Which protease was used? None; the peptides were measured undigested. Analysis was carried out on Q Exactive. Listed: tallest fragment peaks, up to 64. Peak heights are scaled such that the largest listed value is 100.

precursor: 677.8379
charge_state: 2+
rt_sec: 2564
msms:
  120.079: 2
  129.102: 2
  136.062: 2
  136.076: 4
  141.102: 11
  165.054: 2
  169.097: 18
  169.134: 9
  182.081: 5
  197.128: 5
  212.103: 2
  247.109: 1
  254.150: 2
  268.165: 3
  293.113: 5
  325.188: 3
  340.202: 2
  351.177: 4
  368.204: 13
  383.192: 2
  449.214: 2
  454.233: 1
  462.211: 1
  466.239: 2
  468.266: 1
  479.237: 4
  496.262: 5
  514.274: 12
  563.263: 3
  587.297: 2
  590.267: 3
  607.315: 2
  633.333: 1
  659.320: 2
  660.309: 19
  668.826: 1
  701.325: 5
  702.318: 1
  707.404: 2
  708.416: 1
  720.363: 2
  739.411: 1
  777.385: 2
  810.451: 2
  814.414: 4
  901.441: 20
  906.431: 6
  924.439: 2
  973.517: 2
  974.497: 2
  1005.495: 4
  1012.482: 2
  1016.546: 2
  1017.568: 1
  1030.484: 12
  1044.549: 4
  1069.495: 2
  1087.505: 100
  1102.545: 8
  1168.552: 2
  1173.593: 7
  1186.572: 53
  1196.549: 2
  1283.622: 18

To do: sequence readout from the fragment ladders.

The precursor at m/z 677.8379, charge 2+, has a neutral mass of 1353.661 Da.

From a start of water plus a proton (19.018), the y ions read from the C-terminal end:
y1 182.081: +163.063 = Y
y? 701.325: +519.244 = an unassigned stretch
y? 814.414: +113.089 = L/I
y? 901.441: +87.027 = S
y? 1030.484: +129.043 = E
y? 1087.505: +57.021 = G
y? 1186.572: +99.067 = V
y? 1283.622: +97.050 = P
From the final y ion to the whole peptide (MH+): 71.05 = A

Stepping through the b ions from the N-terminus, beginning from a proton (1.007):
b2 169.097: +168.090 = maybe A + P; order not shown
b3 268.165: +99.068 = V
b4 325.188: +57.023 = G
b5 454.233: +129.045 = E
b? 810.451: +356.218 = an unassigned stretch
b? 973.517: +163.066 = Y
b? 1044.549: +71.032 = A
b? 1173.593: +129.044 = E
What is left from the last b ion to MH+ less water: 163.06 = Y

The complement of y 701.325 lies 156.10 from b 810.451: R

The spectrum is assigned to APVGESLRYAEY, calculated mass 1353.656 Da. The steps do not tell L from I, so the letters chosen there are not shown by the ladders.

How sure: near certain, 99%
Fragment annotation: 182.081: y1, 701.325: y5, 814.414: y6, 901.441: y7, 1030.484: y8, 1087.505: y9, 1186.572: y10, 1283.622: y11, 169.097: b2, 268.165: b3, 325.188: b4, 454.233: b5, 810.451: b8, 973.517: b9, 1044.549: b10, 1173.593: b11, 587.297: b11^2, 293.113: y2-H2O, 1012.482: y8-H2O, 1069.495: y9-H2O, 1168.552: y10-H2O, 141.102: a2, 1016.546: a10, 668.826: prec-H2O^2, 169.134: int. PV-CO, 197.128: int. PV, 254.150: int. PVG, 383.192: int. PVGE, 136.076: immonium Y